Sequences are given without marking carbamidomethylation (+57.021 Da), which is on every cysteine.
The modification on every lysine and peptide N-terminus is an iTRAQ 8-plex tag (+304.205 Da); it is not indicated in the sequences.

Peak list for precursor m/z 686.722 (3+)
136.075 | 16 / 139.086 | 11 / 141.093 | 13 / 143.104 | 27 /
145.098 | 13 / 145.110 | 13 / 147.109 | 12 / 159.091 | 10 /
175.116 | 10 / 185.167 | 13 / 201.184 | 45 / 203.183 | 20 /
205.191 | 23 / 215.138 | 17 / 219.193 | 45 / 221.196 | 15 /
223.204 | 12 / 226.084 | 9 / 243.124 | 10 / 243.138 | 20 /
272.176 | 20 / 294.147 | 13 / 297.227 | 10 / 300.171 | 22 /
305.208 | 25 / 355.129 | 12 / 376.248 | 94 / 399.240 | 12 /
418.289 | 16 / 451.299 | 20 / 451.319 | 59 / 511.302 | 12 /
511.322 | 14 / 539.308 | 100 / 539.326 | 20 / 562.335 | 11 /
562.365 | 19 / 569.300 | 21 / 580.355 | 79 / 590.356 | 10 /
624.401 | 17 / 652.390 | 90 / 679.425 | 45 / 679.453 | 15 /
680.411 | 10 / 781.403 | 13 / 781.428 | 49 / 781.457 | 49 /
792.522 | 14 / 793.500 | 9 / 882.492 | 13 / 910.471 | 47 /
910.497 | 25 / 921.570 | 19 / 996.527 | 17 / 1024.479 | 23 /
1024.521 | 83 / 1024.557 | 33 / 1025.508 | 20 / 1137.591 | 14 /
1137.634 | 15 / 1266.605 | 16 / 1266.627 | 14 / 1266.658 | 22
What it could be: {"AYIEENLELVEK": 0.99}
Mods: only the fixed ones
Monoisotopic mass: 2057.1506 Da
Explained intensity: 50%
Backbone bonds with an ion: 11 of 11
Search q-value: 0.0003
Source protein: C-1-tetrahydrofolate synthase, cytoplasmic (MTHFD1, A0ABI8A560)
Species: Felis catus
Order not shown by the fragments: none
Peaks accounted for:
136.075 | 16 "imm. Y" / 139.086 | 11 "none" / 141.093 | 13 "none" / 143.104 | 27 "none" /
145.098 | 13 "none" / 145.110 | 13 "none" / 147.109 | 12 "none" / 159.091 | 10 "none" /
175.116 | 10 "none" / 185.167 | 13 "none" / 201.184 | 45 "none" / 203.183 | 20 "none" /
205.191 | 23 "none" / 215.138 | 17 "none" / 219.193 | 45 "none" / 221.196 | 15 "none" /
223.204 | 12 "none" / 226.084 | 9 "none" / 243.124 | 10 "none" / 243.138 | 20 "none" /
272.176 | 20 "none" / 294.147 | 13 "none" / 297.227 | 10 "none" / 300.171 | 22 "none" /
305.208 | 25 "cleaved tag" / 355.129 | 12 "none" / 376.248 | 94 "b1" / 399.240 | 12 "none" /
418.289 | 16 "none" / 451.299 | 20 "none" / 451.319 | 59 "y1" / 511.302 | 12 "none" /
511.322 | 14 "a2" / 539.308 | 100 "b2" / 539.326 | 20 "none" / 562.335 | 11 "none" /
562.365 | 19 "none" / 569.300 | 21 "none" / 580.355 | 79 "y2" / 590.356 | 10 "none" /
624.401 | 17 "a3" / 652.390 | 90 "b3" / 679.425 | 45 "y3" / 679.453 | 15 "none" /
680.411 | 10 "none" / 781.403 | 13 "none" / 781.428 | 49 "b4" / 781.457 | 49 "none" /
792.522 | 14 "y4" / 793.500 | 9 "none" / 882.492 | 13 "none" / 910.471 | 47 "b5" /
910.497 | 25 "none" / 921.570 | 19 "y5" / 996.527 | 17 "a6" / 1024.479 | 23 "none" /
1024.521 | 83 "b6" / 1024.557 | 33 "none" / 1025.508 | 20 "none" / 1137.591 | 14 "b7" /
1137.634 | 15 "none" / 1266.605 | 16 "none" / 1266.627 | 14 "none" / 1266.658 | 22 "b8"

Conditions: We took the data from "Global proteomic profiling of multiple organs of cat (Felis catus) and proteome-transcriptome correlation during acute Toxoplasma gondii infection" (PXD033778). The sample was prepared from Felis catus. Peptides were generated by digestion with trypsin. What were the spectra measured on? TripleTOF 5600.